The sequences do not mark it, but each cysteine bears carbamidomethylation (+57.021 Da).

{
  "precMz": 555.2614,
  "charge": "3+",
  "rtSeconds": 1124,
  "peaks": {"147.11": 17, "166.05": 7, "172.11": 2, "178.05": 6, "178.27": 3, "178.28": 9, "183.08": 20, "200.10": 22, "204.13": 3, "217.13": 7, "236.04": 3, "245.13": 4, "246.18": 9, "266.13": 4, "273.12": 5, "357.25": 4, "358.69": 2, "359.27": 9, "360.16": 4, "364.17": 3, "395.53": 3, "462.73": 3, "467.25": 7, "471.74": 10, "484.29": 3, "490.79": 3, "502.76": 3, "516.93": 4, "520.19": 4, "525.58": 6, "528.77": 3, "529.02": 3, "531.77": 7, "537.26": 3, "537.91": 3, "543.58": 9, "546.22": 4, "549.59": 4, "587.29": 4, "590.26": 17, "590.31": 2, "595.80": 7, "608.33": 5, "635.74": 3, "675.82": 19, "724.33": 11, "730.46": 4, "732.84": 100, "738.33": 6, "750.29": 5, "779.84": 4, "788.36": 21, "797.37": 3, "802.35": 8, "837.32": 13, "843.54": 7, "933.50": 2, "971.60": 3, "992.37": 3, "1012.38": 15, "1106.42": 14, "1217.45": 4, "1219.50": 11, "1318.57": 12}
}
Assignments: 147.11: y1 +K, 246.18: y2 +V, 359.27: y3 +L, 933.50: y8, 467.25: y8²⁺, 531.77: y9²⁺ +E, 595.80: y10²⁺ +Q, 675.82: y11²⁺ +C, 732.84: y12²⁺ +N, 200.10: b2 +AQ, 587.29: y10-NH3²⁺, 724.33: y12-NH3²⁺, 788.36: y13-NH3²⁺, 183.08: b2-NH3, 172.11: a2, 549.59: precursor-NH3³⁺
Match: AQNCQESRESDLVK [near certain, 99%]
Calculated monoisotopic mass: 1662.7631 Da
Intensity explained: 50%
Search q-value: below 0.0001
Protein match: CWF19-like protein 2 (CWF19L2, Q2TBE0)
Taxon: Homo sapiens

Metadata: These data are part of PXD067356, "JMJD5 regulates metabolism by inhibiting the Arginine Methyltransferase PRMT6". The study covers Homo sapiens and Mus musculus. Sample details: genotype: JMJD5 catalytically dead mutant. Digestion was done with trypsin. Acquired on Orbitrap Fusion Lumos with HCD.